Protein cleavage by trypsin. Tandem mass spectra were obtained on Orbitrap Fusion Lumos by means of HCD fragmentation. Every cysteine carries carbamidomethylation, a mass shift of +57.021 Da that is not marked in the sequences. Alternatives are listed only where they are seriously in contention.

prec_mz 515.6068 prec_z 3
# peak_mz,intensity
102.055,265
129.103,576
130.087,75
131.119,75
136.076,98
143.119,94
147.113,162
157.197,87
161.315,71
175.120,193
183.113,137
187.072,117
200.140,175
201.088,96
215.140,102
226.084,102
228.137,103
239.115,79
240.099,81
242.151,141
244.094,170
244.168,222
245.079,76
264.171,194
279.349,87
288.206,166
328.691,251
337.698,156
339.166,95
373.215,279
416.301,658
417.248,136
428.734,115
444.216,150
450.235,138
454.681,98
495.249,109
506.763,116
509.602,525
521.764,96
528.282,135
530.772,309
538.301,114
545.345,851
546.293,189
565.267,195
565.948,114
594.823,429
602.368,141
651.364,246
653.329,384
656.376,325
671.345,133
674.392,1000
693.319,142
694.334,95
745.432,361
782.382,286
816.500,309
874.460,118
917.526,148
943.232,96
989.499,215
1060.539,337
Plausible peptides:
1) ENLKADEAEELRK 0.99
PTMs: none | Formula: C64H109N19O25 | Precursor error: +9.3 ppm | Observed mass: 1543.799 Da
Matched peaks: 102.055 [a1], 129.103 [y1-H2O], 130.087 [y1-NH3], 147.113 [y1], 187.072 [int(AD)], 200.140 [y3-NH3^2+], 201.088 [int(EA)], 226.084 [b2-H2O], 228.137 [int(NL)], 244.094 [b2], 245.079 [int(DE)], 264.171 [y4-H2O^2+], 328.691 [y5-H2O^2+], 337.698 [y5^2+], 339.166 [b3-H2O], 373.215 [y6^2+], 416.301 [y3], 428.734 [y7-H2O^2+], 444.216 [int(KADE)], 495.249 [y8^2+], 509.602 [p-H2O^3+], 521.764 [y9-H2O^2+], 528.282 [int(EELR)], 530.772 [y9^2+], 538.301 [b5-H2O], 545.345 [y4], 565.267 [b10^2+], 594.823 [y10^2+], 651.364 [y11^2+], 653.329 [b6-H2O], 656.376 [y5-H2O], 671.345 [b6], 674.392 [y5], 745.432 [y6], 782.382 [b7-H2O], 874.460 [y7], 989.499 [y8], 1060.539 [y9]